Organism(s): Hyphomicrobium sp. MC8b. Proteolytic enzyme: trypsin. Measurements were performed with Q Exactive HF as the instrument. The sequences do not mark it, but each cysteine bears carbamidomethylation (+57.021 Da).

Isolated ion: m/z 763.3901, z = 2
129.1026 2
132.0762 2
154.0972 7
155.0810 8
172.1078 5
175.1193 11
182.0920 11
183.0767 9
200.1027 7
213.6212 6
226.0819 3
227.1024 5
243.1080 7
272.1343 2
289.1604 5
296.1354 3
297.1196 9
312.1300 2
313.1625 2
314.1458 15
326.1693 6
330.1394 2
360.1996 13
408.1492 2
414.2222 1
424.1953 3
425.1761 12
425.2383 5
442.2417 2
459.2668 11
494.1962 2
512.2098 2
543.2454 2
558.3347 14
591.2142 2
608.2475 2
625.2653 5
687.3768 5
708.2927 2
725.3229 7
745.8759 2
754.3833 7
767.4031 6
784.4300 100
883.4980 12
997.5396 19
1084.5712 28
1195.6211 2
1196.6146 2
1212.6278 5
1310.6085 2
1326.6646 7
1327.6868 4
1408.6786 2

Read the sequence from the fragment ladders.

A neutral mass of 1524.766 Da follows from the precursor at m/z 763.3901 with charge 2+.

y fragments, read from the C-terminus, starting with one water and one proton (19.018):
y1 175.1193: +156.1015 = R
y2 289.1604: +114.0411 = N
y3 360.1996: +71.0392 = A
y4 459.2668: +99.0672 = V
y5 558.3347: +99.0679 = V
y? 883.4980: +325.1633 = unidentified residues
y? 997.5396: +114.0416 = N
y? 1084.5712: +87.0316 = S
y? 1212.6278: +128.0566 = Q
y? 1326.6646: +114.0368 = N
Subtracting the last y ion from MH+: 199.11 = possibly A + Q

Reading from the N-terminal end, the b series starts at a proton (1.007):
b2 200.1027: +199.0954 = possibly A + Q
b3 314.1458: +114.0431 = N

What the steps support is {199.0954}NQSN{325.1633}VVANR; they leave the rest open.

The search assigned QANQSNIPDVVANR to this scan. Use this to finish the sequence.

199.0954: QA, 199.096 by calculation
325.1633: IPD, 325.164 by calculation
Calculated mass 1524.764 Da; observed 1524.766 Da.

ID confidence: 99%
Peak identities: y1 at 175.12 | y2 at 289.16 | y3 at 360.20 | y4 at 459.27 | y5 at 558.33 | y8 at 883.50 | y9 at 997.54 | y10 at 1084.57 | y11 at 1212.63 | y12 at 1326.66 | b2 at 200.10 | b3 at 314.15 | y2-NH3 at 272.13 | y4-NH3 at 442.24 | b2-H2O at 182.09 | b2-NH3 at 183.08 | b3-H2O at 296.14 | b3-NH3 at 297.12 | b4-H2O at 424.20 | b4-NH3 at 425.18 | b5-NH3 at 512.21 | b6-H2O at 625.27 | a2 at 172.11 | parent-H2O^2+ at 754.38 | NQ internal at 243.11 | NQS-H2O internal at 312.13 | IPD internal at 326.17 | NQS internal at 330.14 | IPDV internal at 425.24